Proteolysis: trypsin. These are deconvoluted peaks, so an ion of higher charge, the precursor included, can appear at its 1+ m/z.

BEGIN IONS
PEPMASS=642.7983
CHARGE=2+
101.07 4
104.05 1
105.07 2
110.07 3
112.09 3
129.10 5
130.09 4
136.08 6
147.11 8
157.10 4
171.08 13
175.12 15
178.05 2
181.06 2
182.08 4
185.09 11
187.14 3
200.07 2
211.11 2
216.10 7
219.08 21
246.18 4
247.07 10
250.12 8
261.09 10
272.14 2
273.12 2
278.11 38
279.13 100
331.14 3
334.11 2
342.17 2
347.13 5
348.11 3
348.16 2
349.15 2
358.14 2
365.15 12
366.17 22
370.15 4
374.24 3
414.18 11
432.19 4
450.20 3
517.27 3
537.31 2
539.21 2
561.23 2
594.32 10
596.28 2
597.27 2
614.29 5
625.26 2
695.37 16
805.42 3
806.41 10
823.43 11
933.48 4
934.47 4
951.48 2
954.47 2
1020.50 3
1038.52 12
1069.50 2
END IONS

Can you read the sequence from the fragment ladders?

For precursor m/z 642.7983 and charge 2+: neutral mass 1283.582 Da.

y series from the C-terminal end, starting value H2O + H+ (19.018):
y1 147.11: +128.09 = K
y2 246.18: +99.07 = V
y3 374.24: +128.06 = Q
y5 594.32: +220.08 = a gap that fits G + Y (order open)
y6 695.37: +101.05 = T
y7 823.43: +128.06 = Q
y8 951.48: +128.05 = Q
y9 1038.52: +87.04 = S
Whole peptide (MH+) minus the last y ion: 246.07 = a gap that fits D + M (order open)

b ions, from the N-terminus, starting at a proton (1.007):
b2 247.07: +246.06 = a gap that fits D + M (order open)
b3 334.11: +87.04 = S

The steps fix [246.06 Da]SQQT[220.08 Da]QVK, where a mass stands for residues that they leave open.

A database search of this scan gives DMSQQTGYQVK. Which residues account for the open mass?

- DM: calculated 246.067, observed 246.06
- GY: calculated 220.085, observed 220.08
Peptide mass: 1283.582 Da (calculated).

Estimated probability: 0.99
Peak annotations: 101.07 (imm. Q), 104.05 (imm. M), 129.10 (y1-H2O), 130.09 (y1-NH3), 136.08 (imm. Y), 147.11 (y1), 219.08 (a2), 246.18 (y2), 247.07 (b2), 334.11 (b3), 349.15 (internal GYQ), 374.24 (y3), 450.20 (internal QTGY), 594.32 (y5), 695.37 (y6), 805.42 (y7-H2O), 806.41 (y7-NH3), 823.43 (y7), 933.48 (y8-H2O), 934.47 (y8-NH3), 951.48 (y8), 1038.52 (y9)